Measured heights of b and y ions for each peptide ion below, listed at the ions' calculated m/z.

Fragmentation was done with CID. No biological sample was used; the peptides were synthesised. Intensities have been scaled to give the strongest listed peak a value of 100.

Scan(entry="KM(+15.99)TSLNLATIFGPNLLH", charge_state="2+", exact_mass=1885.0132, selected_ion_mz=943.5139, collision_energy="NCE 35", peak_mz=[382.245, 577.301, 593.341, 650.362, 691.344, 797.430, 804.428, 809.437, 865.979, 875.466, 879.466, 910.515, 976.513, 1011.562, 1082.599, 1089.597, 1195.683, 1236.666, 1293.687, 1309.726, 1422.810, 1504.783, 1509.842, 1610.890, 1617.867, 1730.951], I=[7, 7, 15, 59, 4, 100, 19, 19, 4, 22, 15, 37, 11, 48, 56, 48, 19, 37, 11, 26, 7, 4, 7, 11, 11, 33], label=["y3", "b5", "y5", "y6", "b6", "y7", "b7", "b15++", "b16++", "b8", "y16++", "y8", "b9", "y9", "y10", "b10", "y11", "b11", "b12", "y12", "y13", "b14", "y14", "y15", "b15", "b16"])

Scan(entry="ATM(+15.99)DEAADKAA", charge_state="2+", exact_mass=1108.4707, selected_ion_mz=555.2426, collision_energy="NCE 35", peak_mz=[289.187, 320.127, 404.214, 435.154, 469.200, 475.251, 510.719, 519.724, 546.288, 564.197, 635.234, 675.331, 706.271, 790.358, 821.298, 937.393, 949.393, 1020.430], I=[6, 1, 6, 3, 18, 27, 100, 6, 25, 6, 10, 4, 8, 8, 14, 6, 18, 2], label=["y3", "b3", "y4", "b4", "y9++", "y5", "b10++", "y10++", "y6", "b5", "b6", "y7", "b7", "y8", "b8", "y9", "b9", "b10"])

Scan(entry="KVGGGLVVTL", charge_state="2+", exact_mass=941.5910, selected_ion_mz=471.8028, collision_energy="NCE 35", peak_mz=[228.171, 233.150, 332.218, 342.214, 355.732, 406.255, 431.286, 512.319, 611.388, 710.456, 715.435, 811.504], I=[1, 68, 16, 2, 3, 36, 5, 7, 27, 100, 3, 42], label=["b2", "y2", "y3", "b4", "b8++", "b9++", "y4", "b6", "b7", "b8", "y8", "b9"])

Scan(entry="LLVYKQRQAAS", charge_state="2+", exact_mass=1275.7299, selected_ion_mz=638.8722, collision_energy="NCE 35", peak_mz=[227.175, 326.244, 373.234, 376.183, 394.722, 451.285, 476.254, 489.307, 515.314, 525.788, 532.284, 550.832, 582.330, 586.351, 617.402, 660.342, 745.461, 788.437, 901.562, 951.501, 1029.620, 1050.569], I=[40, 25, 4, 8, 10, 6, 37, 10, 21, 100, 33, 33, 24, 49, 15, 62, 13, 54, 12, 60, 3, 25], label=["b2", "b3", "b6++", "y4", "y7++", "b7++", "y8++", "b4", "b8++", "y9++", "y5", "b9++", "y10++", "b10++", "b5", "y6", "b6", "y7", "b7", "y8", "b8", "y9"])